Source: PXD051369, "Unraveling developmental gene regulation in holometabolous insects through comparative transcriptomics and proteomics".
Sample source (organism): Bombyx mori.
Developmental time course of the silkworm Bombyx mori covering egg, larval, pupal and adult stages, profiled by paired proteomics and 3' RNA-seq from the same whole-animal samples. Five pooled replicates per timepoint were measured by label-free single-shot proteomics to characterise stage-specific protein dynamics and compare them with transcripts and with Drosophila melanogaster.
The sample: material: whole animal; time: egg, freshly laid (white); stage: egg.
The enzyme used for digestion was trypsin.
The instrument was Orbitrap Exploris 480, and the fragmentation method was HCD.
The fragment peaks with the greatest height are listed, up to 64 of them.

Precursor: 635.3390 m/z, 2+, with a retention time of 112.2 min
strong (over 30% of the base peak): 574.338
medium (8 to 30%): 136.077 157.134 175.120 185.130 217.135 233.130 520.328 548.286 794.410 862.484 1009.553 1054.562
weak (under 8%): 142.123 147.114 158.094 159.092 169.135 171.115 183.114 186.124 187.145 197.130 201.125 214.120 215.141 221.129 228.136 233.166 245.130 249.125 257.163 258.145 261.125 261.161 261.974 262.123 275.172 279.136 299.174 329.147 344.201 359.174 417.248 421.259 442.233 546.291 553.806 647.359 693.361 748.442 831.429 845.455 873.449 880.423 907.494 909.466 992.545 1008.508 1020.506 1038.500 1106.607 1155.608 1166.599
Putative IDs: {"YPFNIDVFVR": "almost certain, 99%"}
Elemental formula: C62H88N14O15; Calculated monoisotopic mass: 1268.6554 Da; Bond coverage: 7 of 9; Residues the ladder does not order: I5-D6, F8-V9
Identified fragments: 136.077 imm(Y) | 158.094 y1-NH3 | 175.120 y1 | 233.130 a2 | 257.163 y2-NH3 | 261.125 b2 | 359.174 internal-PFN | 421.259 y3 | 442.233 internal-NIDV | 520.328 y4 | 553.806 y9^2 | 748.442 y6 | 845.455 y7-NH3 | 862.484 y7 | 1009.553 y8 | 1106.607 y9